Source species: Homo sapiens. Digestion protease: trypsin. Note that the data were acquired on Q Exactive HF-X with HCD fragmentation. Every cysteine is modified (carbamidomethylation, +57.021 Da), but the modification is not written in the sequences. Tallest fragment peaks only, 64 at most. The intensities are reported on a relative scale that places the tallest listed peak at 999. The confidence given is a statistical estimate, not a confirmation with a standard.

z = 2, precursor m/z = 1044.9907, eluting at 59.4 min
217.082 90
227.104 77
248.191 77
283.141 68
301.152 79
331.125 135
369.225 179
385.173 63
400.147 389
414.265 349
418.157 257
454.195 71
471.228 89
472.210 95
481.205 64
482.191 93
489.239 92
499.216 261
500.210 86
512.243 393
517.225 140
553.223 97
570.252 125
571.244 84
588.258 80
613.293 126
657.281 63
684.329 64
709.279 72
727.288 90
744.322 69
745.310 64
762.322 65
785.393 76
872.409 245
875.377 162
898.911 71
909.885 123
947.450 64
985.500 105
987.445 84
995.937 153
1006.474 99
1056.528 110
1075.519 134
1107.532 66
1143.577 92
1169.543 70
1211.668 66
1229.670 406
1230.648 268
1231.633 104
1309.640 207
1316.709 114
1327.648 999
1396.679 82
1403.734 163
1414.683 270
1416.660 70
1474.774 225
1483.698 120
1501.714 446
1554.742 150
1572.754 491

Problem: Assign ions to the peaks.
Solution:
* 248.191 = y2 +PK[Label:2H(4)]
* 512.243 = y4 +PS[Phospho]
* 613.293 = y5 +T
* 684.329 = y6 +A
* 872.409 = y8 +ST
* 985.500 = y9 +I
* 1056.528 = y10 +A
* 1327.648 = y13 +PSS
* 1414.683 = y14 +S
* 1501.714 = y15 +S
* 1572.754 = y16 +A
* 217.082 = b2 +TD
* 331.125 = b3 +N
* 418.157 = b4 +S
* 517.225 = b5 +V
* 588.258 = b6 +A
* 762.322 = b8 +SS
* 414.265 = y4-H3PO4
* 1229.670 = y13-H3PO4
* 1309.640 = y13-H2O
* 1316.709 = y14-H3PO4
* 1396.679 = y14-H2O
* 1403.734 = y15-H3PO4
* 1483.698 = y15-H2O
* 1474.774 = y16-H3PO4
* 1554.742 = y16-H2O
* 400.147 = b4-H2O
* 499.216 = b5-H2O
* 570.252 = b6-H2O
* 571.244 = b6-NH3
* 657.281 = b7-H2O
* 744.322 = b8-H2O
* 745.310 = b8-NH3
* 283.141 = internal NSV-H2O
* 301.152 = internal NSV

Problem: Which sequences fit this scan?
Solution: {"TDNSVASSPSSAISTATPS[Phospho]PK[Label:2H(4)]": "99%"}

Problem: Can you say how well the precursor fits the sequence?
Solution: From the calculated m/z, 1044.9854, an error of +5.1 ppm follows.

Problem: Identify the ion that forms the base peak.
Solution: The m/z 1327.648 peak is y13, meaning the last 13 residues (PSSAISTATPSPK), charge 1+.